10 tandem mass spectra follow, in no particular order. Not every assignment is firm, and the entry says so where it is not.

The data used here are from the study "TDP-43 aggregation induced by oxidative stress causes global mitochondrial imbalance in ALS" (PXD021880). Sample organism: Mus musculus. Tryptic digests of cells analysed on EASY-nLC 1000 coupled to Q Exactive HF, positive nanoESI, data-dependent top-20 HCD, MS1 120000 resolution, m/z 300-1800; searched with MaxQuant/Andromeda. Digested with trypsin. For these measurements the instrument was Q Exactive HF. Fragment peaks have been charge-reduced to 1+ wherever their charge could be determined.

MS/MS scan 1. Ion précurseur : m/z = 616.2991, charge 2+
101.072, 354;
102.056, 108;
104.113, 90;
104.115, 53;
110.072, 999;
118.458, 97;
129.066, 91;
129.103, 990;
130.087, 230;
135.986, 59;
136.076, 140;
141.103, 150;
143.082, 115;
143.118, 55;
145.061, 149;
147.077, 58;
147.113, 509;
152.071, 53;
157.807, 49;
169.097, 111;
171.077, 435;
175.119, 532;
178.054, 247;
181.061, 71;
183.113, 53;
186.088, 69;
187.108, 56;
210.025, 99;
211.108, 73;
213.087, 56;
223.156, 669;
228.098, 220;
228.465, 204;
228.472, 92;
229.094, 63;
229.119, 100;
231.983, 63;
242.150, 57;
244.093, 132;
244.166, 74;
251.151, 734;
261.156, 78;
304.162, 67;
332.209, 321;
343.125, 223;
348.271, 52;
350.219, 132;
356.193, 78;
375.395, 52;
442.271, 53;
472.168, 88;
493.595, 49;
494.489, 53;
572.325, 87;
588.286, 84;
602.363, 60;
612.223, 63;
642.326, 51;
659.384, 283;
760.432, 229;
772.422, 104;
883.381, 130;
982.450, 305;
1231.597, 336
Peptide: [+27.9949]-AAGDETGAKVER
Conf.: moderate
Competing matches: -
Measured neutral mass: 1230.584 Da
Ions assigned: 102.056 immonium E, 143.082 a2, 171.077 b2, 175.119 y1, 228.098 b3, 244.093 internal AGD, 304.162 y2, 343.125 b4, 472.168 b5, 602.363 y5, 612.223 b7-H2O, 659.384 y6, 760.432 y7, 1231.597 parent

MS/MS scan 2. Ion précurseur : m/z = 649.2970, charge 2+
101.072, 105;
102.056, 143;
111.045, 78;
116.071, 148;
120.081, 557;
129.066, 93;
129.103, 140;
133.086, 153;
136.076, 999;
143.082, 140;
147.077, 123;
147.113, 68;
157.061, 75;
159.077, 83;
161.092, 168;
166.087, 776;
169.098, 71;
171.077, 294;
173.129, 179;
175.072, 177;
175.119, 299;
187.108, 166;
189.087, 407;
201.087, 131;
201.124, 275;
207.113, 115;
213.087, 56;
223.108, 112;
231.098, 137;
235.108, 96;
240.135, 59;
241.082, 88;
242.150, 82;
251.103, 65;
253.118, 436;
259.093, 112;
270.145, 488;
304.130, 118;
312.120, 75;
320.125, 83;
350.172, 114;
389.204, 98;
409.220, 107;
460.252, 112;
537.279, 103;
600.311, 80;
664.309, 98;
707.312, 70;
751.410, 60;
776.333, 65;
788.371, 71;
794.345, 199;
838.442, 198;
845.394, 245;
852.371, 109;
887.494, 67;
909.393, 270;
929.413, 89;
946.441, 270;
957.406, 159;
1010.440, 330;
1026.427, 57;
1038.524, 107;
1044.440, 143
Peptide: STVTGGMGM[+15.9949]GLDR
Conf.: high
Competing matches: STVTGGM[+15.9949]GMGLDR, very low
Error: -0.6 ppm
Measured neutral mass: 1296.579 Da
Peptide ends: one end was not made by the enzyme
Ions assigned for the leading candidate: 161.092 a2, 171.077 b2-H2O, 175.119 y1, 189.087 b2, 270.145 b3-H2O, 389.204 b4, 460.252 y4, 600.311 y6-CH4SO, 664.309 y6, 788.371 y8-CH4SO, 845.394 y9-CH4SO, 852.371 y8, 909.393 y9, 946.441 y10-CH4SO, 1010.440 y10

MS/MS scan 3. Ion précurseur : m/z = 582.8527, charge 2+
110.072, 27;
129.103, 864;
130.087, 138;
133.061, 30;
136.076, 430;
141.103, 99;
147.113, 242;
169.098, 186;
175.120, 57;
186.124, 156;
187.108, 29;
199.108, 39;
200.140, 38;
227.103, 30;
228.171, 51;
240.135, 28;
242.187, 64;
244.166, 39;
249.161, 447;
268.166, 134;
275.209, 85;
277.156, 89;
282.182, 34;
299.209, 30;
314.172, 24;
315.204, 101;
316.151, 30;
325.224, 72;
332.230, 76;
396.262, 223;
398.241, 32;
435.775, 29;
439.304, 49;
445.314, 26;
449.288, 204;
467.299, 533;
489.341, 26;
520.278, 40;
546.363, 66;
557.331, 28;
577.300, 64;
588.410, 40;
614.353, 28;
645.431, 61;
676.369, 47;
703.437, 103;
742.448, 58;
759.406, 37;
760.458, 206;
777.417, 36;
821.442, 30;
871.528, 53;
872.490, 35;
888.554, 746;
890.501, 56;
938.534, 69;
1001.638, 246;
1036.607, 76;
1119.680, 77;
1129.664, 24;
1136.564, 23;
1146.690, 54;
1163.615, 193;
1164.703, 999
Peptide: YLKD[+57.0215]VTLKK
Conf.: moderate
Competing matches: -
Measured neutral mass: 1163.691 Da
Ions assigned: 129.103 y1-H2O, 130.087 y1-NH3, 136.076 immonium Y, 147.113 y1, 249.161 a2, 275.209 y2, 277.156 b2, 435.775 y7-H2O^2, 489.341 y4, 577.300 b4, 588.410 y5, 676.369 b5, 742.448 y6-H2O, 759.406 b6-H2O, 760.458 y6, 777.417 b6, 871.528 y7-NH3, 872.490 b7-H2O, 888.554 y7, 890.501 b7, 1001.638 y8, 1164.703 parent

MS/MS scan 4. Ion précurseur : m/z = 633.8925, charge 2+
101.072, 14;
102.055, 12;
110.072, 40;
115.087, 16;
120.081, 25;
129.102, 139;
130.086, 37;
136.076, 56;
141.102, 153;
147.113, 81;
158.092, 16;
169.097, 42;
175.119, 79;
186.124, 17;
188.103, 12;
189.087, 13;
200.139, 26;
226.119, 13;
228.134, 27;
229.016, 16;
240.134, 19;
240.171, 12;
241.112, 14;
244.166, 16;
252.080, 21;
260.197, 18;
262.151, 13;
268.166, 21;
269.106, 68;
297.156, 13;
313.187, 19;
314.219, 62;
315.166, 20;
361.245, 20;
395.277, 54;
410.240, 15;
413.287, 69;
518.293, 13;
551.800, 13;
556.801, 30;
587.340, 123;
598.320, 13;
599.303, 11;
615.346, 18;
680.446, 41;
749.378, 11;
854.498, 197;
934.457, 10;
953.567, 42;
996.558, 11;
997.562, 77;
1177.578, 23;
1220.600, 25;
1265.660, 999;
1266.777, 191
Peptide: K[+57.0215]KVPAVPETLK
Conf.: moderate
Competing matches: KK[+57.0215]VPAVPETLK, very low
Measured neutral mass: 1265.770 Da
Ions assigned for the leading candidate: 102.055 immonium E, 129.102 y1-H2O, 130.086 y1-NH3, 147.113 y1, 260.197 y2, 268.166 internal VPA, 314.219 b2, 361.245 y3, 395.277 b3-H2O, 413.287 b3, 587.340 y5, 680.446 b6, 854.498 y8, 953.567 y9, 1266.777 parent

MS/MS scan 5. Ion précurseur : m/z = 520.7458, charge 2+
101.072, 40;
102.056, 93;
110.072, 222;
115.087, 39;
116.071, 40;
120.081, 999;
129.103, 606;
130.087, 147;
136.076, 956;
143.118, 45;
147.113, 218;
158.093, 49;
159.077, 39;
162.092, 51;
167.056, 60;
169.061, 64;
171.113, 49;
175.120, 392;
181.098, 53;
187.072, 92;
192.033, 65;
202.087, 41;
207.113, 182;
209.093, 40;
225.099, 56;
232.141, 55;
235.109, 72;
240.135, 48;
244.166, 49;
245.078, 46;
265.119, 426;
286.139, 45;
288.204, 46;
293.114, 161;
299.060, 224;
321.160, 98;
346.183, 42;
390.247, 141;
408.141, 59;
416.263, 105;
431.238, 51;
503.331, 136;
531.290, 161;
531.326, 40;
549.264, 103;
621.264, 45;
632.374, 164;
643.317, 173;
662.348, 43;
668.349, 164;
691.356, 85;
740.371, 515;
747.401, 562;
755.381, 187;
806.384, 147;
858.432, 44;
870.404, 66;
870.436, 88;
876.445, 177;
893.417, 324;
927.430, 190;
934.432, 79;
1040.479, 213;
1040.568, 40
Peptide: FSDDRVC[+71.0371]K
Conf.: moderate
Competing matches: -
Measured neutral mass: 1039.477 Da
Ions assigned: 120.081 immonium F, 129.103 y1-H2O, 130.087 y1-NH3, 147.113 y1, 207.113 a2, 235.109 b2, 321.160 y2, 346.183 y5^2, 621.264 b5, 691.356 y5, 806.384 y6, 893.417 y7, 1040.479 parent

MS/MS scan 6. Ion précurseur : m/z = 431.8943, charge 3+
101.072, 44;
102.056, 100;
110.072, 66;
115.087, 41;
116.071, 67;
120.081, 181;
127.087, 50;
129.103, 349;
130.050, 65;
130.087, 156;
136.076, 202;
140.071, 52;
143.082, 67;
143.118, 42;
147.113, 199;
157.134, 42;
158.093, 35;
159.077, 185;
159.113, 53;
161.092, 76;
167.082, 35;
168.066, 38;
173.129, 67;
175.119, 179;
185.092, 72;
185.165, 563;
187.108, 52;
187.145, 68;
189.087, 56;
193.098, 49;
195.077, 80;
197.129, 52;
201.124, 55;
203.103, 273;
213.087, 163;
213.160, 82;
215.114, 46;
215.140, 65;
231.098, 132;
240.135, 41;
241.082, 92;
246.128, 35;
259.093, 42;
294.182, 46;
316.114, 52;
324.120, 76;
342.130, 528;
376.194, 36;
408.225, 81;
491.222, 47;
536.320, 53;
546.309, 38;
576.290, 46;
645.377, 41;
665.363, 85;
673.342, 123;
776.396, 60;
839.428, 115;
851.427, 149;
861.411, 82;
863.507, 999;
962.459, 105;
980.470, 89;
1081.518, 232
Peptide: VITEE[+57.0215]EKNFK
Conf.: low
Competing matches: VITE[+57.0215]EEKNFK, very low
Measured neutral mass: 1292.661 Da
Ions assigned for the leading candidate: 102.056 immonium E, 120.081 immonium F, 129.103 y1-H2O, 130.087 y1-NH3, 147.113 y1, 185.165 a2, 213.160 b2, 294.182 y2, 408.225 y3, 536.320 y4, 665.363 y5, 851.427 y6, 962.459 y7-H2O, 980.470 y7, 1081.518 y8

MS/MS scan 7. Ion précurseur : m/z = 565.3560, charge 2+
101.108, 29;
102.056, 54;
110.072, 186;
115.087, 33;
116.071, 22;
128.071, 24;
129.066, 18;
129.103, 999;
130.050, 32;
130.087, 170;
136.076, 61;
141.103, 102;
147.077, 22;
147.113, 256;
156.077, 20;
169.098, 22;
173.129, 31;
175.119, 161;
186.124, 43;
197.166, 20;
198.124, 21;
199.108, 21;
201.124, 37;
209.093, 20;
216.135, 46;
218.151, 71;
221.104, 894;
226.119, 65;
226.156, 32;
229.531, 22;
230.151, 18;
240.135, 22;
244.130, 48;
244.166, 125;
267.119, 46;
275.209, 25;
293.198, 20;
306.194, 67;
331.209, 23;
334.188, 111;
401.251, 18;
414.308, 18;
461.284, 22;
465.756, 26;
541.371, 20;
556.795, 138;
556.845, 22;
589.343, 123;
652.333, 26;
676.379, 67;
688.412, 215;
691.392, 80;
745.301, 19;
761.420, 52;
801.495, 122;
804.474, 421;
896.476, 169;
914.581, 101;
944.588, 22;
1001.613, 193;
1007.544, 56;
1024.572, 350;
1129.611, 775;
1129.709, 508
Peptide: KSLLVQTK[+57.0215]R
Conf.: low
Competing matches: -
Measured neutral mass: 1128.697 Da
Ions assigned: 101.108 a1, 175.119 y1, 198.124 b2-H2O, 199.108 b2-NH3, 216.135 b2, 401.251 y6^2, 461.284 y3, 541.371 b5, 556.845 parent-NH3^2, 589.343 y4, 688.412 y5, 801.495 y6, 914.581 y7, 1001.613 y8, 1129.709 parent

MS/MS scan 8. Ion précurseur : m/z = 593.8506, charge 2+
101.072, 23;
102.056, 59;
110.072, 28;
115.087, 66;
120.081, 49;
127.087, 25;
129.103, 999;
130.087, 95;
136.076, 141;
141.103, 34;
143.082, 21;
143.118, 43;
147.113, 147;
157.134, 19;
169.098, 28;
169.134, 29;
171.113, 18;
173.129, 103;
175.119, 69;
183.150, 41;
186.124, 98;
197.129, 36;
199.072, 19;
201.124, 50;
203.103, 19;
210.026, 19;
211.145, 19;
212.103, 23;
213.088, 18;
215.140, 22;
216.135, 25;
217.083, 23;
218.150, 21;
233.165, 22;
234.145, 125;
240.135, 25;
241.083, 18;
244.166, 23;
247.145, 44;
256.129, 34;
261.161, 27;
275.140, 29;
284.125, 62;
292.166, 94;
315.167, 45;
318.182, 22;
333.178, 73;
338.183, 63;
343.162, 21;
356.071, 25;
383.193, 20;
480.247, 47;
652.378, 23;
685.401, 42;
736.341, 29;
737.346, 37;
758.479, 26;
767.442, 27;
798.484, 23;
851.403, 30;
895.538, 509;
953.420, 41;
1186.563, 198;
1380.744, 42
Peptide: YKPLD[+57.0215]LRPK
Conf.: moderate
Competing matches: -
Measured neutral mass: 1185.687 Da
Ions assigned: 129.103 y1-H2O, 130.087 y1-NH3, 136.076 immonium Y, 147.113 y1, 244.166 y2, 275.140 b2-NH3, 292.166 b2, 383.193 internal PLD[+57.0215], 652.378 internal PLD[+57.0215]LR, 685.401 y5, 798.484 y6, 895.538 y7

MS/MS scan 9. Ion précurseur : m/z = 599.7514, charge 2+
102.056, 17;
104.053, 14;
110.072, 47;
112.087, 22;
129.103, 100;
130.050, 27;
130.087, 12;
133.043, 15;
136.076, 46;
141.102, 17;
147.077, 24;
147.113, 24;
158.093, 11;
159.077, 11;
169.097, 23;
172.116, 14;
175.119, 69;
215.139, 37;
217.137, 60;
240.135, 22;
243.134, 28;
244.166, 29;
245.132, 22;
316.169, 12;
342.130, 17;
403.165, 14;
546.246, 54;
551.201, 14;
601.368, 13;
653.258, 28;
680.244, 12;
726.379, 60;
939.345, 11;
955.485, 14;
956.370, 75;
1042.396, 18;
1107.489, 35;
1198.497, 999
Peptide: LEC[+57.0215]VEPNC[+57.0215]R with a sodium ion in place of a proton (+21.982 Da); the site is not settled
Conf.: high
Competing matches: -
Measured neutral mass: 1197.488 Da
Ions assigned: 102.056 immonium E, 112.087 immonium R-NH3, 133.043 immonium C(cam), 158.093 y1-NH3, 175.119 y1, 215.139 a2, 243.134 b2, 403.165 b3, 546.246 y4, 653.258 b5, 680.244 y5-NH3, 939.345 y7-NH3, 956.370 y7, 1198.497 parent

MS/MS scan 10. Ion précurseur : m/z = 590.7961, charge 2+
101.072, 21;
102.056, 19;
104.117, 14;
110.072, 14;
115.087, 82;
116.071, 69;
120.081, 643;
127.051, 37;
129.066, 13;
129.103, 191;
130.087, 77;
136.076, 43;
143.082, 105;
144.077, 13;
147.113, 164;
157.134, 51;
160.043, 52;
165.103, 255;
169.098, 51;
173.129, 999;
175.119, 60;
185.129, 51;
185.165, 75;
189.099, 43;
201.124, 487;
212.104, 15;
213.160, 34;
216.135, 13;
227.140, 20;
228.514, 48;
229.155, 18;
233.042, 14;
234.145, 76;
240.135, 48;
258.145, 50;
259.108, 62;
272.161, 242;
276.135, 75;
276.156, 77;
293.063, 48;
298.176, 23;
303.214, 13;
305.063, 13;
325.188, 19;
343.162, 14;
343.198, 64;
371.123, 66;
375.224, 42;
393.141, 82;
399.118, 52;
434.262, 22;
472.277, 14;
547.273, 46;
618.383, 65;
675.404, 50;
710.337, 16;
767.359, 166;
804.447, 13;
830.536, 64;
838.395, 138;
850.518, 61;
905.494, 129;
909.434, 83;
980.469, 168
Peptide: SLAAAGYD[+57.0215]VEK
Conf.: moderate
Competing matches: -
Measured neutral mass: 1179.578 Da
Ions assigned: 101.072 internal AG-CO, 102.056 immonium E, 115.087 internal AA-CO, 129.066 internal AG, 129.103 y1-H2O, 130.087 y1-NH3, 136.076 immonium Y, 143.082 internal AA, 147.113 y1, 157.134 internal LA-CO, 173.129 a2, 185.129 internal LA, 201.124 b2, 258.145 y2-H2O, 272.161 b3, 276.156 y2, 325.188 b4-H2O, 343.198 b4, 375.224 y3, 393.141 internal GYD[+57.0215], 547.273 y4, 710.337 y5, 767.359 y6, 838.395 y7, 909.434 y8, 980.469 y9